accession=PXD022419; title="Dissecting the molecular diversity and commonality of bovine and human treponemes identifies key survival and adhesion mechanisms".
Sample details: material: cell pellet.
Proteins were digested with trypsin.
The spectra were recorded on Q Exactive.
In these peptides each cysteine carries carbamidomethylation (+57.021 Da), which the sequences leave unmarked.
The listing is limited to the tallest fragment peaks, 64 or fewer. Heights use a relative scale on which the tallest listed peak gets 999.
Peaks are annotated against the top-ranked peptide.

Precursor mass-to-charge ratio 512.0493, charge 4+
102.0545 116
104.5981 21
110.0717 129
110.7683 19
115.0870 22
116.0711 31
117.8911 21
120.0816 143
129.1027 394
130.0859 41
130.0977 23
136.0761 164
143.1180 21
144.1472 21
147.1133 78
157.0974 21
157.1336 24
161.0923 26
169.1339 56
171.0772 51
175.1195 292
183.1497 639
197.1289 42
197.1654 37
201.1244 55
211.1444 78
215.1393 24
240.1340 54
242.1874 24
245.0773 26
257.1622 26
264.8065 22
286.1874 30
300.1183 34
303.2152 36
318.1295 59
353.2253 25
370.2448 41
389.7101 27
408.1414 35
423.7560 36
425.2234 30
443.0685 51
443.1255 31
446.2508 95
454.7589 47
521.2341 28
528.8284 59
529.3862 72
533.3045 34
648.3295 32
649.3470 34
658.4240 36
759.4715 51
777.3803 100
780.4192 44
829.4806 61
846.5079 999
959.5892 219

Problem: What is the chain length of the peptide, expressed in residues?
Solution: Number of residues: 17.

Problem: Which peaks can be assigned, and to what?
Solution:
* 175.1195 = y1 +R
* 303.2152 = y2 +K
* 529.3862 = y4 +LL
* 658.4240 = y5 +E
* 759.4715 = y6 +T
* 846.5079 = y7 +S
* 423.7560 = y7^2
* 959.5892 = y8 +I
* 528.8284 = y9^2 +P
* 257.1622 = b2 +KQ
* 370.2448 = b3 +I
* 533.3045 = b4 +Y
* 648.3295 = b5 +D
* 777.3803 = b6 +E
* 286.1874 = y2-NH3
* 829.4806 = y7-NH3
* 240.1340 = b2-NH3
* 353.2253 = b3-NH3
* 169.1339 = int VP-CO
* 183.1497 = int PI-CO
* 197.1289 = int VP
* 201.1244 = int IS
* 211.1444 = int PI
* 242.1874 = int LK
* 245.0773 = int DE
* 300.1183 = int STE-H2O
* 318.1295 = int STE
* 408.1414 = int YDE
* 102.0545 = imm(E)
* 136.0761 = imm(Y)

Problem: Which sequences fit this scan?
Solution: KQIYDEIVPISTELLKR
Est. probability: 0.99

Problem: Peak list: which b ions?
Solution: b2, b3, b4, b5 and b6.

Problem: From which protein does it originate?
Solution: M3 family oligoendopeptidase (FUT82_00080, A0AAF1DB94, Treponema phagedenis), residues 250 to 266; it is shared, with other genes numbering 1.

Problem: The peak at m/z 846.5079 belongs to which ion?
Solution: The ion observed at m/z 846.5079 is y7. It represents the last 7 residues (STELLKR), charge 1+.